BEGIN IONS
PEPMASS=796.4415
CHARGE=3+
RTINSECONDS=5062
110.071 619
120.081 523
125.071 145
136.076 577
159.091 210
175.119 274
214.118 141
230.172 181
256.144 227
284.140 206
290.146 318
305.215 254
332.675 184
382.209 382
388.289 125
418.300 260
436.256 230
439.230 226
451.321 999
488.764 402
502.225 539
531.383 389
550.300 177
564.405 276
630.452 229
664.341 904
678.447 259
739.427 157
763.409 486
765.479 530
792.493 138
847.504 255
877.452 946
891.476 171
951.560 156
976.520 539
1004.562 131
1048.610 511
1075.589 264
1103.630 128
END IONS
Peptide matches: {"(tmtpro)-MNNVNVVYTPWSNLK(tmtpro)": "secure"}
PTMs: a TMTpro tag on the N-terminus and a TMTpro tag on K15; Chemical formula: C96[13C]14H173N23[15N]4O29S; Monoisotopic mass: 2386.2964 Da; Precursor error: +2.6 ppm; Bond coverage: 13 of 14; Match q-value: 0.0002; Source protein: Coiled-coil domain-containing protein 25 (CCDC25, Q86WR0); Residues: 85-99; Observed mass: 2386.303 Da
Identified fragments:
  136.076 immonium Y
  159.091 immonium W
  214.118 int(NV)
  256.144 int(PW-CO)
  284.140 int(PW)
  305.215 tag ion
  436.256 b1
  451.321 y1
  550.300 b2
  564.405 y2
  664.341 b3
  678.447 y3
  763.409 b4
  765.479 y4
  877.452 b5
  951.560 y5
  976.520 b6
  1048.610 y6
  1075.589 b7

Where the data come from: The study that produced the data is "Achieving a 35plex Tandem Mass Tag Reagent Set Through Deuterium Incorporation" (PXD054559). Sampled organism(s): Homo sapiens. Sample conditions: material: cells. Proteolysis: trypsin. The fragmentation method was HCD.